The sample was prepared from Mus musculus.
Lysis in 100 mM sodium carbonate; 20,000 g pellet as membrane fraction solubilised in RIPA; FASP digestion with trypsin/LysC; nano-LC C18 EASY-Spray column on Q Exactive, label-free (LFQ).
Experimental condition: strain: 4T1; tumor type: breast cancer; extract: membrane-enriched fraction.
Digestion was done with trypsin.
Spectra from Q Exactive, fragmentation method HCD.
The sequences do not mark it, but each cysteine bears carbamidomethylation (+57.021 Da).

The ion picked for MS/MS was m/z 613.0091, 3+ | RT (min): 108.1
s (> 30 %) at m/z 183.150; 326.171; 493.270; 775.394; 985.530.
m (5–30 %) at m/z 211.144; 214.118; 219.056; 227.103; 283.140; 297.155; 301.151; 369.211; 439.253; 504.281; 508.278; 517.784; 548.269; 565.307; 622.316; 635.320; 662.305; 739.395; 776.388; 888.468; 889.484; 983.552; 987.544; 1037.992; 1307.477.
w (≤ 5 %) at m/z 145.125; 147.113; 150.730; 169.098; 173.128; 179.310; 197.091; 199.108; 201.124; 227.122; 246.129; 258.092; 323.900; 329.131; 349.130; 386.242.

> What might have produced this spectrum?
VNSLPEVLPILNSNEAK - 99%

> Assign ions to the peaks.
  147.113 y1
  548.269 y5
  662.305 y6
  775.394 y7
  888.468 y8
  985.530 y9
  493.270 y9^2+
  214.118 b2
  301.151 b3
  739.395 b7
  201.124 y2-17
  197.091 b2-17
  283.140 b3-18
  622.316 b6-18
  183.150 int LP-28
  199.108 int PE-28
  211.144 int LP
  227.103 int PE
  326.171 int PEV
  439.253 int LPEV

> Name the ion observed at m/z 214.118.
The peak at m/z 214.118 comes from b2, that is, the first 2 residues (VN), charge 1+.

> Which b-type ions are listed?
b2, b3 and b7.

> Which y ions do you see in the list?
y1, y5, y6, y7, y8 and y9.

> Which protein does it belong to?
Integrin alpha-6 (Itga6, Q61739), residues 597 to 613; number of other genes with the same peptide: 1.